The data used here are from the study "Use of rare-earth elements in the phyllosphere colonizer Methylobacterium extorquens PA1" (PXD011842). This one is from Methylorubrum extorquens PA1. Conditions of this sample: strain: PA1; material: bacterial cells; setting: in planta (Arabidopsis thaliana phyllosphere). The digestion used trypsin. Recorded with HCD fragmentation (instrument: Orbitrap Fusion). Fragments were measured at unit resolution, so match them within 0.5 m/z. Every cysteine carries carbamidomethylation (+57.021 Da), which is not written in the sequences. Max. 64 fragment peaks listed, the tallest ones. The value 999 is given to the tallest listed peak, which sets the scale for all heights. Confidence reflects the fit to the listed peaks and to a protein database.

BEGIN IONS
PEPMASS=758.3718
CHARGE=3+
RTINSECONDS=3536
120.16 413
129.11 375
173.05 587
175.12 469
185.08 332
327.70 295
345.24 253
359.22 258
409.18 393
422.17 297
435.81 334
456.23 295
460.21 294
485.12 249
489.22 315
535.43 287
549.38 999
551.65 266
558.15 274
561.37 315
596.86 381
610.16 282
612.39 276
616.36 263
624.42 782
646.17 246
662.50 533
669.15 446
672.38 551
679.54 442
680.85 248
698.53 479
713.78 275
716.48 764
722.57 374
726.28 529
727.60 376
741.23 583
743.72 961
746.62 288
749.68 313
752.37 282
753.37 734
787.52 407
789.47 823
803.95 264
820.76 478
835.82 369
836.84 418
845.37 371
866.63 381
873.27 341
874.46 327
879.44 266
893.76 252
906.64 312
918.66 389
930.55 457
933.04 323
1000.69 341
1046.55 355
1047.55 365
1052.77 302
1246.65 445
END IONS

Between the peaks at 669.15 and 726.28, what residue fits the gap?
Gap: 57.13 | Match: glycine (G) | Residue mass: 57.02

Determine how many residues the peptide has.
Length: 20 residues.

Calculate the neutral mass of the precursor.
2272.094 Da, which is the difference m/z − 1.00728 multiplied by 3.

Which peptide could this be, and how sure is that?
RHDPYGFGPSLEQSEIDGLR (confident)

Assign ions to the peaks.
120.16 imm. F, 129.11 a1+, 175.12 y1+, 345.24 y3+, 409.18 b3+, 460.21 y4+, 558.15 b10++, 669.15 b5+, 672.38 y12++, 726.28 b6+, 752.37 prec-H2O+++, 789.47 y7+, 873.27 b7+, 930.55 b8+, 933.04 y17++, 1046.55 y9+, 1246.65 y11+

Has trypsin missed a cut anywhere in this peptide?
1: after R1.

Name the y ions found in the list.
y1, y3, y4, y7, y9, y11, y12 and y17.